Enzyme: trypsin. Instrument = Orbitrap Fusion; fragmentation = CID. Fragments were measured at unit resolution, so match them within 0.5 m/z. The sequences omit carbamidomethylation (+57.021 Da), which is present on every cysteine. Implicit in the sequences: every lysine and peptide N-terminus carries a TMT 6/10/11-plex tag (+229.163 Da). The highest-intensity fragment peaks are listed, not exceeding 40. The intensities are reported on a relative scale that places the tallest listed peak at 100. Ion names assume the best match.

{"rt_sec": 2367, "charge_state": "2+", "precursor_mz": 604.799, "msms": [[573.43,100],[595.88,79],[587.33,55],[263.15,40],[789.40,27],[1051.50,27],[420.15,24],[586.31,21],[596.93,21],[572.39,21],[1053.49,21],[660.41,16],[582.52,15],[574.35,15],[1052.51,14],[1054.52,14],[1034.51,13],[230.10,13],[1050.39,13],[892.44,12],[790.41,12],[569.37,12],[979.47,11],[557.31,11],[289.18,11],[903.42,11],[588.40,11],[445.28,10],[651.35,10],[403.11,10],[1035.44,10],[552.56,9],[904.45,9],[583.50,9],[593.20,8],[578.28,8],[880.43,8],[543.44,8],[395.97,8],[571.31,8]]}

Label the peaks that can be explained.
420.15 (y3), 892.44 (y7), 445.28 (b2), 660.41 (b4), 789.40 (b5), 903.42 (b6), 1034.51 (b7), 289.18 (y2-NH3 or a1), 595.88 (prec-H2O^2), 790.41 (b5 13C), 1035.44 (b7 13C)

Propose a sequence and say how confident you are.
SQSQENMR
Est. probability: 0.99

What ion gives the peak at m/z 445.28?
m/z 445.28 is due to b2, that is, the first 2 residues (SQ), charge 1+.